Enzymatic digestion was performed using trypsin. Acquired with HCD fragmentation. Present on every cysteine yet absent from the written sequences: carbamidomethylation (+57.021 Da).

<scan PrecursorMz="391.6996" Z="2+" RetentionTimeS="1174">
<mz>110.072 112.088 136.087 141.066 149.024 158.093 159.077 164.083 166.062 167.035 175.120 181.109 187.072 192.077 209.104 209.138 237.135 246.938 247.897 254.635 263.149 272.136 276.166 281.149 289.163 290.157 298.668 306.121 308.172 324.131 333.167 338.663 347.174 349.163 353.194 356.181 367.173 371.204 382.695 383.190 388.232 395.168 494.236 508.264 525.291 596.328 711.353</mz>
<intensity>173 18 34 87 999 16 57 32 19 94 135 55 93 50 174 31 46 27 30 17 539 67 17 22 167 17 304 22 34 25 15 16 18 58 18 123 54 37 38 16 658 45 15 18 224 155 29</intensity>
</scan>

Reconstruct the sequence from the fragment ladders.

Precursor record: m/z 391.6996 | charge 2+ | neutral mass 781.385 Da.

y ladder as read from the C-terminus, with water plus a proton (19.018) as the base:
y1 175.120: +156.102 = R
y2 289.163: +114.043 = N
y3 388.232: +99.069 = V
y4 525.291: +137.059 = H
y5 596.328: +71.037 = A
y6 711.353: +115.025 = D
From the final y ion to the full peptide (MH+): 71.04 = A

b series, N-terminal residue first, counted from a proton (1.007):
b(n) 187.072: +186.065 = a gap (could be W, or A + D, or E + G, in either order)
b(n) 395.168: +208.096 = a gap (could be A + H, in either order)
b(n) 494.236: +99.068 = V
MH+ minus water minus the last b ion: 270.15 = a gap (could be N + R, in either order)

The peptide matched here is ADAHVNR; its mass is calculated as 781.383 Da.

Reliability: almost certain
Peak labels: 175.120 (y1), 289.163 (y2), 388.232 (y3), 525.291 (y4), 263.149 (y4²⁺), 596.328 (y5), 298.668 (y5²⁺), 711.353 (y6), 356.181 (y6²⁺), 187.072 (b2), 395.168 (b4), 494.236 (b5), 158.093 (y1-NH3), 272.136 (y2-NH3), 371.204 (y3-NH3), 508.264 (y4-NH3), 254.635 (y4-NH3²⁺), 290.157 (y5-NH3²⁺), 347.174 (y6-H2O²⁺), 159.077 (a2), 367.173 (a4), 382.695 (parent-H2O²⁺), 383.190 (parent-NH3²⁺), 181.109 (internal-AH-CO), 209.104 (internal-AH), 237.135 (internal-HV), 308.172 (internal-AHV), 324.131 (internal-DAH), 110.072 (immonium H), 112.088 (immonium R-NH3)